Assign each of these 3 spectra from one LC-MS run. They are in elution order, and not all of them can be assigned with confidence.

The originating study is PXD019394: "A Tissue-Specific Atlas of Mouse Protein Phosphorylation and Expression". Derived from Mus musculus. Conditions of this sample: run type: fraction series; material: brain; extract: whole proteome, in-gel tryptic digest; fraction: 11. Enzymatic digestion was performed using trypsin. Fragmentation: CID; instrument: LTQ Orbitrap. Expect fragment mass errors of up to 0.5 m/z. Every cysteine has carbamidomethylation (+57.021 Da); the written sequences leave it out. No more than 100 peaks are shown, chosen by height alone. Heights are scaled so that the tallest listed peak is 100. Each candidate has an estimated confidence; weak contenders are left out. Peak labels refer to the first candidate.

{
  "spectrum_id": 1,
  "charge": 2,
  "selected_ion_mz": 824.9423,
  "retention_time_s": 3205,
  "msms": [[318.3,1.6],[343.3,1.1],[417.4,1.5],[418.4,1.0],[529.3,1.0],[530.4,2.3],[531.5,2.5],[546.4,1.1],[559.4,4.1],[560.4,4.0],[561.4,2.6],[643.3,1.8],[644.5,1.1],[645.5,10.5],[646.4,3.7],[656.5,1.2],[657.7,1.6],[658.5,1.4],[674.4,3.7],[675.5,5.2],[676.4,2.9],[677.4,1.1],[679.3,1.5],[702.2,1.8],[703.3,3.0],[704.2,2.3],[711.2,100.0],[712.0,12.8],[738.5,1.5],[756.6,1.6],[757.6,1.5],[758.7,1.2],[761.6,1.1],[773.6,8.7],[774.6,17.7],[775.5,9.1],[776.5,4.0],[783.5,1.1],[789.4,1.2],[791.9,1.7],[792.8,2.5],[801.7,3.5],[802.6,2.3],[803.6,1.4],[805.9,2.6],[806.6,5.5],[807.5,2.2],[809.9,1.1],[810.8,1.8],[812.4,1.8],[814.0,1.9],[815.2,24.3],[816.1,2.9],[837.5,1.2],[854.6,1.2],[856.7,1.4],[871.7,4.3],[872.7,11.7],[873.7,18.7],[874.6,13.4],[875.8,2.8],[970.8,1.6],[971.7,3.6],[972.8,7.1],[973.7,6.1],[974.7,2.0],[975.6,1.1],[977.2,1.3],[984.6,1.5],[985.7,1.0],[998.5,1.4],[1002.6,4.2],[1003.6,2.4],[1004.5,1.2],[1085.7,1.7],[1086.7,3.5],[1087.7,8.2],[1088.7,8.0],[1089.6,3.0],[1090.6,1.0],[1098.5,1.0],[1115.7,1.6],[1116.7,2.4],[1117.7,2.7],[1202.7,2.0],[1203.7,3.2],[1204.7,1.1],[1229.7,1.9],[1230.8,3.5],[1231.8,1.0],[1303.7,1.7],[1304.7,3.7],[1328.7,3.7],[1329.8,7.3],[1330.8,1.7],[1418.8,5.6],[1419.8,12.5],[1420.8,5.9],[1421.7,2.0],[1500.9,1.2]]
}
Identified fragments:
815.2 prec-H2O^2+
773.6 y7-NH3 or y14^2+
1002.6 y9
559.4 y10^2+
971.7 b9
1203.7 a11
1117.7 y10
1003.6 y9 M+1
530.4 y5
ID: TERGSDVIIM[+15.9949]LVGNK picked at isotope +1
Conf.: 65%

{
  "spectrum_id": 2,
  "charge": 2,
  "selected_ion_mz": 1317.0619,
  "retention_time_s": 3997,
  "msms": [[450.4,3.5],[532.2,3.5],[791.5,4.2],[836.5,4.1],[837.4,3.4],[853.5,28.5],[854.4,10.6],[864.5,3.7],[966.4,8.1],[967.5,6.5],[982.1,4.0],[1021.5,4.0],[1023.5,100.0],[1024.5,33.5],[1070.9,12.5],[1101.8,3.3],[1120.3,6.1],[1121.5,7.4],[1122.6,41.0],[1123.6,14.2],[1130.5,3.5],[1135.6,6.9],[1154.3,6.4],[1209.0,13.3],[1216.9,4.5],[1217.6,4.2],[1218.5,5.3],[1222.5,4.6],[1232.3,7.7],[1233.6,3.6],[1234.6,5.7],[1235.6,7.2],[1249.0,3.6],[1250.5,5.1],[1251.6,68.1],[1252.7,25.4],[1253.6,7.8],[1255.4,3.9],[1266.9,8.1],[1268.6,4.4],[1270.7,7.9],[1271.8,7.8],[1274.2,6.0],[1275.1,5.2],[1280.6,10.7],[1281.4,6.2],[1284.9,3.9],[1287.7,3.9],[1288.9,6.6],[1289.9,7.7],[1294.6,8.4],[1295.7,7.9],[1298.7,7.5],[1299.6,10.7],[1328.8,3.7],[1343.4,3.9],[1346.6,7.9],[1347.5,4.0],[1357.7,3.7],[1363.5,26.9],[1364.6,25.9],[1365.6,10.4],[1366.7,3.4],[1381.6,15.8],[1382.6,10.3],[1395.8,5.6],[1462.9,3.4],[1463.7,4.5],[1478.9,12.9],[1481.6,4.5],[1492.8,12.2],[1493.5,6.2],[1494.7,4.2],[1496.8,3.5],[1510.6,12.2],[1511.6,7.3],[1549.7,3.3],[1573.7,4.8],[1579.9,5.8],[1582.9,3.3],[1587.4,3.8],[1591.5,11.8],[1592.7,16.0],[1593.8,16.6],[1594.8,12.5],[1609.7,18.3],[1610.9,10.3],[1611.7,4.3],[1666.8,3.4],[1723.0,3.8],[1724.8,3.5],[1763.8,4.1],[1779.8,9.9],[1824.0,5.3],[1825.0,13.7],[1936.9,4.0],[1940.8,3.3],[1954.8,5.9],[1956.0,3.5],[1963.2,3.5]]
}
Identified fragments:
1023.5 y9
1251.6 y11
1122.6 y10
1024.5 y9 M+1
853.5 y7
1363.5 b12-H2O
1252.7 y11 M+1
1609.7 b14
1593.8 y14
1592.7 b14-NH3
1381.6 b12
1123.6 y10 M+1
1209.0 y21^2+
1478.9 y13
1594.8 y14 M+1
1070.9 y19^2+
1510.6 b13
854.4 y7 M+1
1382.6 b12 M+1
1779.8 b16
966.4 y8
1511.6 b13 M+1
1493.5 b13-NH3
1954.8 y17
1234.6 y11-NH3
1250.5 b11-H2O
1268.6 b11
791.5 b7-H2O
836.5 y7-NH3
1936.9 y17-H2O
1021.5 b9-H2O
1233.6 y11-H2O
1956.0 y17 M+1
532.2 b5-H2O
450.4 y4
1666.8 b15
ID: ESFEGQMTEDNIEVGICNEAGFR picked at isotope +1
Conf.: 55%
Alternatives: ESFEGQMTEDNIEVGICN[+0.9840]EAGFR, probability 30%

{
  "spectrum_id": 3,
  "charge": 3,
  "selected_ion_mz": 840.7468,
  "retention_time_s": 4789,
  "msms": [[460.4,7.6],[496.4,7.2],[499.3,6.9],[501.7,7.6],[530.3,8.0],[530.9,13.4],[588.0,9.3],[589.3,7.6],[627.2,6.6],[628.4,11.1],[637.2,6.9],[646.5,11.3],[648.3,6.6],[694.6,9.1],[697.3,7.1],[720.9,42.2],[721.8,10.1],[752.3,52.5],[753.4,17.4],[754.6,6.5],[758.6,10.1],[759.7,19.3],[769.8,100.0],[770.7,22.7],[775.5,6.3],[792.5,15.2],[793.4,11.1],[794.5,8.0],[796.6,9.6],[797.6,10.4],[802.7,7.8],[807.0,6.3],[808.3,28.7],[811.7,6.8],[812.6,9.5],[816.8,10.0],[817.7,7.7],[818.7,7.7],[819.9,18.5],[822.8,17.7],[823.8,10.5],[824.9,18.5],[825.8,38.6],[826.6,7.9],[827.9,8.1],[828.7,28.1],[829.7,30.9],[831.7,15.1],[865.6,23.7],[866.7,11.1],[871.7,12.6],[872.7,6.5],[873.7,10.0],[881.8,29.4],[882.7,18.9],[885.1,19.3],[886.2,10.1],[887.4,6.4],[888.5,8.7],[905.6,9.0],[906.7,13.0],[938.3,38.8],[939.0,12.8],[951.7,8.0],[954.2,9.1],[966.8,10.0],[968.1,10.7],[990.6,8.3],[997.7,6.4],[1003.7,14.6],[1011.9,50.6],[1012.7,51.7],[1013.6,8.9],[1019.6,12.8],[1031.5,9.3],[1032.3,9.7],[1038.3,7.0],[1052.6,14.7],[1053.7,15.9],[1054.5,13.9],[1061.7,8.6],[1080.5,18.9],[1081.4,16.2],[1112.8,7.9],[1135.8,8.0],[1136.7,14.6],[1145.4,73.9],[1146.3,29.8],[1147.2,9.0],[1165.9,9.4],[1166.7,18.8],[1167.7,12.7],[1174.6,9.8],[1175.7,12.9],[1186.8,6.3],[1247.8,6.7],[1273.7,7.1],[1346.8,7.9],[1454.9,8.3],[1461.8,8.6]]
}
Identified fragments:
769.8 y19^3+
1145.4 b19^2+
752.3 y6
1011.9 y17^2+
720.9 y18^3+
938.3 y16^2+
825.8 y14^2+
881.8 y15^2+
828.7 b14^2+
865.6 y7
885.1 b15^2+
1080.5 y18^2+
753.4 y6 M+1
871.7 b7
628.4 b5-NH3 or y11-H2O^2+
866.7 y7 M+1
758.6 b6
966.8 b16^2+
1174.6 y10
588.0 y10^2+
1461.8 b12
530.3 y9^2+
1346.8 b11
460.4 y4
589.3 y5
1273.7 y11
637.2 y11^2+
1247.8 b10
627.2 b5-H2O
872.7 b7 M+1
ID: VNFHFILFNN[+0.9840]VDGHLYELDGR
Conf.: 45%
Alternatives: VNFHFILFN[+0.9840]NVDGHLYELDGR, probability 25%; VN[+0.9840]FHFILFNNVDGHLYELDGR, probability 15%